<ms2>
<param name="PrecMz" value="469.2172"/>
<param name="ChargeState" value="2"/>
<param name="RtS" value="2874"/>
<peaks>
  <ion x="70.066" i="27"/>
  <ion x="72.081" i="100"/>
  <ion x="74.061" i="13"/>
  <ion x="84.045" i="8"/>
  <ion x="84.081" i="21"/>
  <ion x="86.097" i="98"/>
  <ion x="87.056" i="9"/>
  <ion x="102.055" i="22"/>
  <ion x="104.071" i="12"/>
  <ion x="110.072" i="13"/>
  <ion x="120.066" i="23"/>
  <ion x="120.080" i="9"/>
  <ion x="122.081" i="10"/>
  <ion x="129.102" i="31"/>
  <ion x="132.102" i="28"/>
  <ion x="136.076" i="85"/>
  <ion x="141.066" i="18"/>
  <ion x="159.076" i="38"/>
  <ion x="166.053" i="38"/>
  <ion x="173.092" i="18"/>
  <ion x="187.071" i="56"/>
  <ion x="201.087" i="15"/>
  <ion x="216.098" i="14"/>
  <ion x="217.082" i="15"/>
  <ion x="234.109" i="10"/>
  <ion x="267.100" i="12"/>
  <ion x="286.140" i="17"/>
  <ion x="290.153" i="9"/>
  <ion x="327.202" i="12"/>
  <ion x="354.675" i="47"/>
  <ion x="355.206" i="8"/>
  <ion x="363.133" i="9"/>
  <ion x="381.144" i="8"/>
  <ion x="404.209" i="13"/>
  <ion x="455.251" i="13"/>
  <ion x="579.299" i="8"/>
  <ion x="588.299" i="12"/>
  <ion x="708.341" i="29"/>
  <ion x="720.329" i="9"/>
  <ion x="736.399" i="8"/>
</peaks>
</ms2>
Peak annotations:
y_1+ +T	120.066
y_2+ +N	234.109
y_6+	588.299
b_2+ +GE	187.071
y_1-H2O+	102.055
y_2-H2O+	216.098
y_2-NH3+	217.082
a_2+	159.076
P immonium	70.066
T immonium	74.061
E-H2O immonium	84.045
L/I immonium	86.097
N immonium	87.056
Y immonium	136.076
Top hit: GEYPSGINT (0.99)
Modified residues: none | Molecular formula: C40H60N10O16 | Intensity explained: 46% | Bonds covered: 4 of 8 | Protein: CCR4-NOT transcription complex subunit 8 (CNOT8, Q9UFF9) | Order not fixed by the main ion series: G1-E2, P4-I7

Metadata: The material is from Homo sapiens. Conditions of this sample: strain: HMy2.C1R transfected with HLA-B*40:02; material: B lymphoblastoid cells; extract: HLA class I-bound peptides (W6/32 immunoaffinity, acid elution). Protease: none. Fragment spectra were generated by HCD and measured on Q Exactive.